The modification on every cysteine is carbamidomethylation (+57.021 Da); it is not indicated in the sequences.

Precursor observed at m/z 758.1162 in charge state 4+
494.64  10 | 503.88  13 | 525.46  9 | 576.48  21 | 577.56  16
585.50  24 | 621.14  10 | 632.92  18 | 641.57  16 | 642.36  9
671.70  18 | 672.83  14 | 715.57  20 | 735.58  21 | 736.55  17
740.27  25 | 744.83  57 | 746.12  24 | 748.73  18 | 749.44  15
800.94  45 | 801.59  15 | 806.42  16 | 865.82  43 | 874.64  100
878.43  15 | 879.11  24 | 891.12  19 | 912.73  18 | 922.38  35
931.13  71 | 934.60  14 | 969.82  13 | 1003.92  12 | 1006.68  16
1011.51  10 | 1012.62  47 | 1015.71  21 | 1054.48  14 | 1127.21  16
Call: FNKEEQETYLFLQQHNSDWANIFK, fairly confident, 90%
Chemical formula: C139H197N35O42
Theoretical neutral mass: 3028.4355 Da
Bond coverage: 5 of 23
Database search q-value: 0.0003
Matched peaks: b(8)^2+ 503.88, b(9)^2+ 585.50, y(15)^3+ 621.14, b(11)^2+ 715.57, y(12)^2+ 744.83, y(13)^2+ 800.94, y(14)^2+ 874.64, b(14)-H2O^2+ 891.12, y(15)^2+ 931.13, y(16)^2+ 1012.62

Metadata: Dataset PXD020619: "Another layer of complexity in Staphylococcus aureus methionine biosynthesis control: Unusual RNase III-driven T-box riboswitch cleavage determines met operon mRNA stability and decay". The analysed material came from Staphylococcus aureus subsp. aureus str. Newman. Protein cleavage by trypsin. Expect fragment mass errors of up to 0.5 m/z.